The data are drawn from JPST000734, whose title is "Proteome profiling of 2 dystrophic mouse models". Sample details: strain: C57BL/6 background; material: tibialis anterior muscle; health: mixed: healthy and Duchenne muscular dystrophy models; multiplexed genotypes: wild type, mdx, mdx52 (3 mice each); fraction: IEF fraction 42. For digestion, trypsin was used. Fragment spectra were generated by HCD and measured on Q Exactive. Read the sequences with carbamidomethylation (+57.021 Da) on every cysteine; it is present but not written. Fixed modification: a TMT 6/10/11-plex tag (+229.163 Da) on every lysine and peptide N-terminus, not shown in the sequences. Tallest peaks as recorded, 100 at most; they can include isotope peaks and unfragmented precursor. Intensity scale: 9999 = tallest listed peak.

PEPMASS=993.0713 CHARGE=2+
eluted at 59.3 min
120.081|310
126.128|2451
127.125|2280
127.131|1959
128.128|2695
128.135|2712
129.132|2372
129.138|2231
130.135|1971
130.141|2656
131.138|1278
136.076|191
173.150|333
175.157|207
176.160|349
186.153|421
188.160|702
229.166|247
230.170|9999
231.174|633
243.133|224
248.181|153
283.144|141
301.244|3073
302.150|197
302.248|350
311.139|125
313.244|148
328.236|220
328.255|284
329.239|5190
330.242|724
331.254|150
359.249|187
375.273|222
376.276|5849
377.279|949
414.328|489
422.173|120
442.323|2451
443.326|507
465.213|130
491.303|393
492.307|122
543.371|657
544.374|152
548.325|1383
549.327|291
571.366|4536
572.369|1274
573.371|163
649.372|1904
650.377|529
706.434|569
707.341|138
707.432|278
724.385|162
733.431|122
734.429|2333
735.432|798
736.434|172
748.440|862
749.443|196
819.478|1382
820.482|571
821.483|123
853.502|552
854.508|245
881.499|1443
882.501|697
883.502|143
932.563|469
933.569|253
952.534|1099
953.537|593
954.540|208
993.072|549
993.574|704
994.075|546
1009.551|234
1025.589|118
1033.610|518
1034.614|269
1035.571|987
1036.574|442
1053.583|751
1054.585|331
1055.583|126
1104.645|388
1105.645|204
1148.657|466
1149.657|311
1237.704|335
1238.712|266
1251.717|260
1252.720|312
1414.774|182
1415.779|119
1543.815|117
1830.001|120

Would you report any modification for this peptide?
Yes: deamidation on Q3.

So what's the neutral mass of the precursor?
1984.128 Da, which is the difference m/z − 1.00728 multiplied by 2.

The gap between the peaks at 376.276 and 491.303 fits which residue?
Measured gap 115.027 versus residue mass 115.027: a match to aspartate (D).

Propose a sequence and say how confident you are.
VIQ[Deamidated]YFATIAVTGDK
Est. probability: 99%
Other possibilities: none close

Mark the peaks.
cleaved tag at 230.170, y1 at 376.276, b1 at 329.239, b3 at 571.366, a1 at 301.244, tag reporter at 128.135, tag reporter at 128.128, tag reporter at 130.141, tag reporter at 126.128, b2 at 442.323, tag reporter at 129.132, b4 at 734.429, tag reporter at 127.125, tag reporter at 129.138, tag reporter at 130.135, tag reporter at 127.131, y4 at 649.372, b5 at 881.499, y3 at 548.325, y6 at 819.478, tag reporter at 131.138, b3 isotope at 572.369, b6 at 952.534, b7-H2O at 1035.571, y1 isotope at 377.279, y5 at 748.440, b4 isotope at 735.432, b7 at 1053.583, b1 isotope at 330.242, precursor++ isotope at 993.574, b5 isotope at 882.501, a3 at 543.371, cleaved tag isotope at 231.174, b6 isotope at 953.537, y6 isotope at 820.482, a4 at 706.434, a5 at 853.502, precursor++ at 993.072, precursor++ 2nd isotope at 994.075, y4 isotope at 650.377, y8 at 1033.610, b2 isotope at 443.326, a2 at 414.328, y7 at 932.563, b8-H2O at 1148.657, b7-H2O isotope at 1036.574, y2 at 491.303, y9 at 1104.645, a1 isotope at 302.248, b9 at 1237.704, b7 isotope at 1054.585, y10 isotope at 1252.720, b8-H2O isotope at 1149.657, imm(F) at 120.081, y3 isotope at 549.327, a4 isotope at 707.432, y8 isotope at 1034.614, b9 isotope at 1238.712, y10 at 1251.717, y7 isotope at 933.569, a5 isotope at 854.508, internal IQ[Deamidated] at 243.133, b6 2nd isotope at 954.540, y9 isotope at 1105.645, y5 isotope at 749.443, imm(Y) at 136.076, y1-NH3 at 359.249, y11 at 1414.774, b4 2nd isotope at 736.434, b3 2nd isotope at 573.371, a3 isotope at 544.374, b5 2nd isotope at 883.502, internal YF-CO at 283.144, b7 2nd isotope at 1055.583, internal YF at 311.139, y6 2nd isotope at 821.483, y2 isotope at 492.307, y11 isotope at 1415.779, a7 at 1025.589, y12 at 1543.815